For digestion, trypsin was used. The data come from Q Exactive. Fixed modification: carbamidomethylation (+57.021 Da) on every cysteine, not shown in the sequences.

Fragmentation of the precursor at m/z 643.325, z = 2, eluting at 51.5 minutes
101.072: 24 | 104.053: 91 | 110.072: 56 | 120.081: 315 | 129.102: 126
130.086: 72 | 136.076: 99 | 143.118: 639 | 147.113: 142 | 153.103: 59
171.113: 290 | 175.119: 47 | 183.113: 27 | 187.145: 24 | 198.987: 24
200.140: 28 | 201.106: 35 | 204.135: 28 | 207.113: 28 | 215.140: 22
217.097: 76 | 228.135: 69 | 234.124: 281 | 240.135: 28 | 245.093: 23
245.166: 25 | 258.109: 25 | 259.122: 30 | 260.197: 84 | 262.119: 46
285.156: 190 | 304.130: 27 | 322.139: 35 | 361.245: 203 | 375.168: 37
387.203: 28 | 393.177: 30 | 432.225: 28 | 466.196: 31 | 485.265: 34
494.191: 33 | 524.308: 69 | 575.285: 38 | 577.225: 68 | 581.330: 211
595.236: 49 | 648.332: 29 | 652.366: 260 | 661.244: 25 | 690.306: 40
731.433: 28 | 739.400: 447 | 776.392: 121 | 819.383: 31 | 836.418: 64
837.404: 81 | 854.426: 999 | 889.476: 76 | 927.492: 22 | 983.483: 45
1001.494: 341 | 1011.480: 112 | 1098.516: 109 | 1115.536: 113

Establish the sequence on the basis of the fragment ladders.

The precursor at m/z 643.325 with charge 2+ has a neutral mass of 1284.635 Da.

y ladder, read from the C-terminal end, beginning with water plus a proton (19.018):
y1 147.113: +128.095 = K
y2 260.197: +113.084 = L/I
y3 361.245: +101.048 = T
y4 524.308: +163.063 = Y
y5 581.330: +57.022 = G
y6 652.366: +71.036 = A
y7 739.400: +87.034 = S
y8 854.426: +115.026 = a mass that would fit D
y9 1001.494: +147.068 = F
y10 1115.536: +114.042 = N
Delta mass, final y ion to intact peptide (MH+): 170.11 = perhaps A + V, or G + L/I (order unknown)

The b series goes from the N-terminus, and its starting value is a proton (1.007):
b2 171.113: +170.106 = perhaps A + V, or G + L/I (order unknown)
b3 285.156: +114.043 = N
b4 432.225: +147.069 = F

These steps get as far as {170.106}NF{115.026}SAGYTLK, leaving the gaps open. Leu and Ile weigh the same, so both are written L.

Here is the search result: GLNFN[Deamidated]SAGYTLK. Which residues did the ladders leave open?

GL weighs 170.106, for the gap of 170.106.
N[Deamidated] weighs 115.027, for the gap of 115.026.
Calculated mass 1284.635 Da; observed 1284.635 Da.

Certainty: secure
Marked peaks:
147.11 → y1+
260.20 → y2+
361.25 → y3+
524.31 → y4+
581.33 → y5+
652.37 → y6+
739.40 → y7+
854.43 → y8+
1001.49 → y9+
1115.54 → y10+
171.11 → b2+
285.16 → b3+
432.23 → b4+
129.10 → y1-H2O+
130.09 → y1-NH3+
836.42 → y8-H2O+
837.40 → y8-NH3+
983.48 → y9-H2O+
1098.52 → y10-NH3+
153.10 → b2-H2O+
143.12 → a2+
187.15 → internal TL-CO
200.14 → internal LN-CO
215.14 → internal TL
228.14 → internal LN
234.12 → internal NF-CO
262.12 → internal NF
304.13 → internal GYT-H2O
322.14 → internal GYT
393.18 → internal AGYT
120.08 → immonium F
136.08 → immonium Y